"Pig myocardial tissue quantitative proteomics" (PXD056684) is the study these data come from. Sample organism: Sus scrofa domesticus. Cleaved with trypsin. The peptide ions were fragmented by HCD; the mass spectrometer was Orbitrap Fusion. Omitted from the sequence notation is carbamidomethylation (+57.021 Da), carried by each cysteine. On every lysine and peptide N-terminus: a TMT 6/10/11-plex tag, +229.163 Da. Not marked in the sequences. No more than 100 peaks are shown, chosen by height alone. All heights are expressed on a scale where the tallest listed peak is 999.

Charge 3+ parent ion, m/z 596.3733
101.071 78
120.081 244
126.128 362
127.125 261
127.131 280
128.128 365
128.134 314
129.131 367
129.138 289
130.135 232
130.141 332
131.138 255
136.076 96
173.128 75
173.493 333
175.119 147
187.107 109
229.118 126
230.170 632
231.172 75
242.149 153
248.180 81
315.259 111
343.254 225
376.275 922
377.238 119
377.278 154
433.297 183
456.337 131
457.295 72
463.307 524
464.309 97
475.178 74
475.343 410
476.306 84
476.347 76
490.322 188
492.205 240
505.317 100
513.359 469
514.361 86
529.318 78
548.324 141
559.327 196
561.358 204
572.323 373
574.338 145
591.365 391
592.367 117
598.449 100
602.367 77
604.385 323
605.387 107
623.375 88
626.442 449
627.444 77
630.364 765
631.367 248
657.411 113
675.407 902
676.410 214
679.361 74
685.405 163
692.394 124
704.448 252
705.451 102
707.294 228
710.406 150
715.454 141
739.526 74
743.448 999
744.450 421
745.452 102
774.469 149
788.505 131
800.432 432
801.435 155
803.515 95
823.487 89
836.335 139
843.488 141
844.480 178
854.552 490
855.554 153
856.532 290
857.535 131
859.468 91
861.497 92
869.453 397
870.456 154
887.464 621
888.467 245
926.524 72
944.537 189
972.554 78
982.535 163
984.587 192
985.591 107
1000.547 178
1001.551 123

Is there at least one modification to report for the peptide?
No modification to report.

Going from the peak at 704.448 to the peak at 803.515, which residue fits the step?
Observed 99.067, residue mass 99.068, matched to valine (V).

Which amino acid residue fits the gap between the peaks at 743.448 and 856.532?
The spacing of 113.084 matches leucine or isoleucine (L/I), whose residue mass is 113.084.

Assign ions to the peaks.
743.45  b5
376.28  y1
630.36  b4
230.17  tag ion
463.31  y2
744.45  b5 M+1
591.37  y3
129.13  tag reporter
128.13  tag reporter
126.13  tag reporter
130.14  tag reporter
128.13  tag reporter
856.53  b6
129.14  tag reporter
127.13  tag reporter
127.13  tag reporter
131.14  tag reporter
704.45  y4
631.37  b4 M+1
130.14  tag reporter
343.25  b1
559.33  b3
984.59  b7
377.28  y1 M+1
574.34  y3-NH3
715.45  a5
857.54  b6 M+1
592.37  y3 M+1
315.26  a1
985.59  b7 M+1
745.45  b5 M+2
705.45  y4 M+1
464.31  y2 M+1
803.52  y5
101.07  Imm-Q
602.37  a4
231.17  tag ion M+1

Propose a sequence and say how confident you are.
1. ISEAIIQVLQSK | 0.99

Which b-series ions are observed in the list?
b1, b3, b4, b5, b6 and b7.

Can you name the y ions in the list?
y1, y2, y3, y4 and y5.